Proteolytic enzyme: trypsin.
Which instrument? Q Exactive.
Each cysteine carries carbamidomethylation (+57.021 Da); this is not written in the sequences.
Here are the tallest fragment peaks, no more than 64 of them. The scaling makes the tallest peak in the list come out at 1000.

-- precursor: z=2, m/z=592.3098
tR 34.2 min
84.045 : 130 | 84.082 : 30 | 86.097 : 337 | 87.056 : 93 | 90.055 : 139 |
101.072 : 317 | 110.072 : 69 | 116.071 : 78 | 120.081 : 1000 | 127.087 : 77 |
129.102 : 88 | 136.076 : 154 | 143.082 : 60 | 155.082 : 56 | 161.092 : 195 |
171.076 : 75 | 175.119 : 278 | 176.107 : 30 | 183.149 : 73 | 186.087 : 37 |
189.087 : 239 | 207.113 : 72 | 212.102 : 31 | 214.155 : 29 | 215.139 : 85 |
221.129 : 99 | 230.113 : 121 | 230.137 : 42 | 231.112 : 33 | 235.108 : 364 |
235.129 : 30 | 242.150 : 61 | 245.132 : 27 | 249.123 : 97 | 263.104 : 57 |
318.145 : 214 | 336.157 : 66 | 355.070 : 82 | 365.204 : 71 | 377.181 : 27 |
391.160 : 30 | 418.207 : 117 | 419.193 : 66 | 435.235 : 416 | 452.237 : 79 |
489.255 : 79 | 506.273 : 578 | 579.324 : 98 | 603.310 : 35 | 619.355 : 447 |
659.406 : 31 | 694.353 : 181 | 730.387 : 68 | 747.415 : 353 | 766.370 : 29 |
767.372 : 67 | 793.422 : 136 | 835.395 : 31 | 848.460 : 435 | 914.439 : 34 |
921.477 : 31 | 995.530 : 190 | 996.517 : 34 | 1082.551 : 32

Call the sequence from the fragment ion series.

The 2+ precursor ion, m/z 592.3098, has neutral mass 1182.605 Da.

y-ion series, C-terminus onward, starting at 19.018 (water plus a proton):
y1 175.119: +156.101 = R
y3 435.235: +260.116 = tentatively L/I + M(+15.99), or P + Y, order unknown
y4 506.273: +71.038 = A
y5 619.355: +113.082 = L/I
y6 747.415: +128.060 = Q
y7 848.460: +101.045 = T
y8 995.530: +147.070 = F
Spacing between the final y ion and MH+: 188.08 = tentatively S + T, order unknown

Take a proton (1.007) as the start and read the b series from the N-terminus:
b2 189.087: +188.080 = tentatively G + M, or S + T, order unknown
b3 336.157: +147.070 = F

Sequence with mass gaps: <gap 188.080>FTQLA<gap 260.116>R. L is written for L/I.

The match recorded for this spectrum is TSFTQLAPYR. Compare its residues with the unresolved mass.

188.080: TS, 188.080 by calculation
260.116: PY, 260.116 by calculation
Its calculated mass is 1182.603 Da, and the precursor gives 1182.605.

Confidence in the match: 99%
Fragment ions: 175.119 y_1+ | 435.235 y_3+ | 506.273 y_4+ | 619.355 y_5+ | 747.415 y_6+ | 848.460 y_7+ | 995.530 y_8+ | 189.087 b_2+ | 336.157 b_3+ | 418.207 y_3-NH3+ | 730.387 y_6-NH3+ | 171.076 b_2-H2O+ | 318.145 b_3-H2O+ | 419.193 b_4-H2O+ | 161.092 a_2+ | 207.113 int(SF-CO) | 212.102 int(TQ-H2O) | 214.155 int(QL-CO) | 221.129 int(FT-CO) | 230.113 int(TQ) | 231.112 int(FT-H2O) | 235.108 int(SF) | 242.150 int(QL) | 249.123 int(FT) | 377.181 int(FTQ) | 84.045 immonium Q-NH3 | 86.097 immonium L/I | 101.072 immonium Q | 120.081 immonium F | 136.076 immonium Y